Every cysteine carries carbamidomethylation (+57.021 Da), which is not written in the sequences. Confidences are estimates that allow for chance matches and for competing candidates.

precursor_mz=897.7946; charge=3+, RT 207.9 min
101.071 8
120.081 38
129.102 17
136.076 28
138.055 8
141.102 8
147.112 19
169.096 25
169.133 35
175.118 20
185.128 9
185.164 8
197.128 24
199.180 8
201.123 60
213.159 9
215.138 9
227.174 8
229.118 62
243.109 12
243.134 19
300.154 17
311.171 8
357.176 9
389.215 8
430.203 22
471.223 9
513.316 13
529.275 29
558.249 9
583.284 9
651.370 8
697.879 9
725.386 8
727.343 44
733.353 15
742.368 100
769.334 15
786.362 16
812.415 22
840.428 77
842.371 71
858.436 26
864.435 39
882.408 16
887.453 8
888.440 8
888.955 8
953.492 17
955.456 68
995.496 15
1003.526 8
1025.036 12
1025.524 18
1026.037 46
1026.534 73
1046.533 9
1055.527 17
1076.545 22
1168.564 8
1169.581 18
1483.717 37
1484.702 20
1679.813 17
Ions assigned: imm F 120.08, y_1-H2O 129.10, int(PA-CO) 141.10, y_1 147.11, int(PA) 169.10, int(PV-CO) 169.13, int(LA) 185.13, int(VI-CO) 185.16, int(PV) 197.13, int(IL-CO) 199.18, a_2 201.12, int(VI) 213.16, int(IL) 227.17, b_2 229.12, int(AGN) 243.11, b_3 300.15, b_4 357.18, y_4 389.22, b_5 471.22, int(PAFNV) 529.28, b_6 558.25, y_8 727.34, y_15-H2O 2+ 733.35, y_15 2+ 742.37, b_8-NH3 769.33, b_8 786.36, y_17 2+ 840.43, y_9 842.37, b_9-NH3 882.41, y_10 955.46, b_10-NH3 995.50, y_12 1168.56, y_15 1483.72
Ranking:
1) DLAGNSEVILPVPAFNVIN(+0.98)GGSHAGNK 99%
Calculated monoisotopic mass: 2690.3664 Da
Explained intensity: 62%
Bonds covered: 14 of 26
From protein: Alpha-enolase (ENO1, P06733)
Position in protein: 136-162
Measured neutral mass: 2690.362 Da
Order not fixed by the main ion series: D1-L2, E7-V8, P11-V12, P13-F15, N16-V17, G20-H23, A24-N26

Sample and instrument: Source species: Homo sapiens. Conditions of this sample: material: colorectal tissue, microdissected cells (FFPE); clinical group: adenoma. Dissociation method: HCD.